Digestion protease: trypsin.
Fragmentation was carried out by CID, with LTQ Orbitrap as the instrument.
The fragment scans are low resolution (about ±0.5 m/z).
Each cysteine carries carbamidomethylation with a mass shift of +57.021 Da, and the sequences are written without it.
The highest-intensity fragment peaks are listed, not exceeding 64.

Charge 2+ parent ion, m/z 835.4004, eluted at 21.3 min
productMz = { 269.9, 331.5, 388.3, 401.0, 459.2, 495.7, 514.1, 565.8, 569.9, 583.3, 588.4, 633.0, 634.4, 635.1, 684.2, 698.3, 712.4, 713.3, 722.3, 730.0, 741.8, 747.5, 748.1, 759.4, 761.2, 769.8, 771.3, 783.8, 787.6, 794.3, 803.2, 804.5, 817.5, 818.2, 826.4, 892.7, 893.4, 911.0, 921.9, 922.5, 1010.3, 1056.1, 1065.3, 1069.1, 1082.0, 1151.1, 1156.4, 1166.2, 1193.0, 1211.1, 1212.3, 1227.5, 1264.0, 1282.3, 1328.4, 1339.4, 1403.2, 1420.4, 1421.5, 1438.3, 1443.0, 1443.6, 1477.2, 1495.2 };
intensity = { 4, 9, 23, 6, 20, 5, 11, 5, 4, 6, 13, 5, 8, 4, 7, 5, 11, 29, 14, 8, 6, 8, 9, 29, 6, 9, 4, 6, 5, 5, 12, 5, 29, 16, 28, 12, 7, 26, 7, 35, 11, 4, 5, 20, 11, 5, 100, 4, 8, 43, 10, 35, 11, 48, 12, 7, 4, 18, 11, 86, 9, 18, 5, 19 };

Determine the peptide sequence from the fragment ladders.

The precursor ion (m/z 835.4004, charge 2+) has a neutral mass of 1668.786 Da.

For the y series, read from the C-terminus and start from water plus a proton (19.018):
y(n) 388.3: +369.3 = a stretch of undetermined residues
y(n) 459.2: +70.9 = A
y(n) 588.4: +129.2 = E
y(n) 759.4: +171.0 = perhaps G + N (order unknown)
y(n) 922.5: +163.1 = Y
y(n) 1069.1: +146.6 = a mass that would fit F, or M(+15.99)
y(n) 1156.4: +87.3 = S
y(n) 1227.5: +71.1 = A
y(n) 1328.4: +100.9 = T
y(n) 1443.6: +115.2 = D
Taking the last y ion from MH+ leaves 226.2 = perhaps E + P, or L/I + L/I (order unknown)

b ladder, starting at 1.007 for a proton, read from the N-terminus:
b(n) 514.1: +513.1 = a stretch of undetermined residues
b(n) 748.1: +234.0 = perhaps A + Y, or F + S, or H + P, or M(+15.99) + S (order unknown)
b(n) 1211.1: +463.0 = a stretch of undetermined residues
b(n) 1282.3: +71.2 = A
b(n) 1339.4: +57.1 = G
b(n) 1438.3: +98.9 = V
Last b -> MH+ - H2O (whole peptide): 213.5 = perhaps G + R, or N + V (order unknown)

Putting the steps together: [226.2 Da]DTAS[146.6 Da]Y[171.0 Da]EAGV[213.5 Da]. This is not a full sequence.

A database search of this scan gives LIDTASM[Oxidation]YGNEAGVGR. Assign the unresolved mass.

Gap 226.2 -> LI (226.168)
Gap 146.6 -> M[Oxidation] (147.035)
Gap 171.0 -> GN (171.064)
Gap 213.5 -> GR (213.123)
Whole peptide: calculated 1668.778 Da, measured 1668.786.

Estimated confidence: 99%
Ions assigned:
388.3 y(4)
459.2 y(5)
514.1 b(5)
583.3 b(6)-H2O
588.4 y(6)
684.2 y(7)-H2O
713.3 y(14)-H2O++
722.3 y(14)++
748.1 b(7)
759.4 y(8)
769.8 y(15)-H2O++
826.4 parent-H2O++
893.4 b(8)-H2O
922.5 y(9)
1065.3 b(10)-NH3
1069.1 y(10)
1156.4 y(11)
1211.1 b(11)
1212.3 b(11) isotope
1227.5 y(12)
1282.3 b(12)
1328.4 y(13)
1339.4 b(13)
1438.3 b(14)
1443.6 y(14)